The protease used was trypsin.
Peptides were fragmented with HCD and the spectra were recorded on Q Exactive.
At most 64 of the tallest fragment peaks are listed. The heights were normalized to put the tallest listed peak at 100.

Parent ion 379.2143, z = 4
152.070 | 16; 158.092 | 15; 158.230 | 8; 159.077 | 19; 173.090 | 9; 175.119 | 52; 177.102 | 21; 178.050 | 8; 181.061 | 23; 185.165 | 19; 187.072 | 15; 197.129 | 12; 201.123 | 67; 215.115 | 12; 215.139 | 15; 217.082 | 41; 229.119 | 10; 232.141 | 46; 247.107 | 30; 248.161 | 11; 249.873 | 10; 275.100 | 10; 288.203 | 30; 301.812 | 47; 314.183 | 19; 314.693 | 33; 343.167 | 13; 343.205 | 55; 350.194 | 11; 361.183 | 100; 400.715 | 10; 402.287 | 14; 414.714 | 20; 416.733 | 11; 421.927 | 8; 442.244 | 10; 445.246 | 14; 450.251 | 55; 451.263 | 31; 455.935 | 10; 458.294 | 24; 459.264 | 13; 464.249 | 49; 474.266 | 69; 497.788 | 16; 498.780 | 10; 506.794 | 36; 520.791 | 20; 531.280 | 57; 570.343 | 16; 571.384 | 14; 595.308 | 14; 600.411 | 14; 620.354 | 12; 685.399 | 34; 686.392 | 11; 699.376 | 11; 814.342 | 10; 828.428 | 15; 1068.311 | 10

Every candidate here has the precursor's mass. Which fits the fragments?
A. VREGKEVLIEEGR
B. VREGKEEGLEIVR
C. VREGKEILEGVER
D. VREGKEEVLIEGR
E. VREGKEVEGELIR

VREGKEEVLIEGR, choice D. Matches among the b and y ions: 7 for A, 7 for B, 5 for C, 12 for D and 7 for E.

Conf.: high
Peak annotations: {"y3": 361.183, "y4": 474.266, "y1": 175.119, "b8^2": 464.249, "y2": 232.141, "b9^2": 520.791, "b7^2": 414.714, "b5": 570.343, "b7": 828.428, "y1-NH3": 158.092, "y2-NH3": 215.115, "b6^2": 350.194, "b6": 699.376, "b4": 442.244}